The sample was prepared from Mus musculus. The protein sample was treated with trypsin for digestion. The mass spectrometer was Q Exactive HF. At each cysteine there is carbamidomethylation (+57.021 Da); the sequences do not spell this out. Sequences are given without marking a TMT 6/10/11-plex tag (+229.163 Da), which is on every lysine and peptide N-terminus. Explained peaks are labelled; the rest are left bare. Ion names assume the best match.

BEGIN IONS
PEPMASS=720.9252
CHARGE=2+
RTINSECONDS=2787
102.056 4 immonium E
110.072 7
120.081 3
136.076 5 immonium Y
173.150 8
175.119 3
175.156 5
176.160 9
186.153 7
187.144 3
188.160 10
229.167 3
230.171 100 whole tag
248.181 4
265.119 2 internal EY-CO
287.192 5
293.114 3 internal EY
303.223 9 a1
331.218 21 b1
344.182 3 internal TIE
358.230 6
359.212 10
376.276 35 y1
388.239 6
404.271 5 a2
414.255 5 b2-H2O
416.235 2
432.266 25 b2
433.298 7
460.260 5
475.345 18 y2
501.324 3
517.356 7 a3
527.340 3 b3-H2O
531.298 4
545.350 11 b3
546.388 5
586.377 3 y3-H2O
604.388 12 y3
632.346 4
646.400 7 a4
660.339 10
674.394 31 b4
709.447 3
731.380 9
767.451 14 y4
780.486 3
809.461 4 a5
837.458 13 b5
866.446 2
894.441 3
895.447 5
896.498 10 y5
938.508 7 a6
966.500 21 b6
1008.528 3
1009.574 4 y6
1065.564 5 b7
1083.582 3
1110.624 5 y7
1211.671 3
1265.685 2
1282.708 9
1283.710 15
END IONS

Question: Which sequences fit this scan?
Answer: TTIEYEVK
Assignment confidence: confident, 99%
Likely co-fragmented peptide: ETAEAYLGK (2+, m/z 720.41): y2 433.298, b2 460.260, b3 531.298, b4 660.339, y4 709.447, b5 731.380, y5 780.486, b6 894.441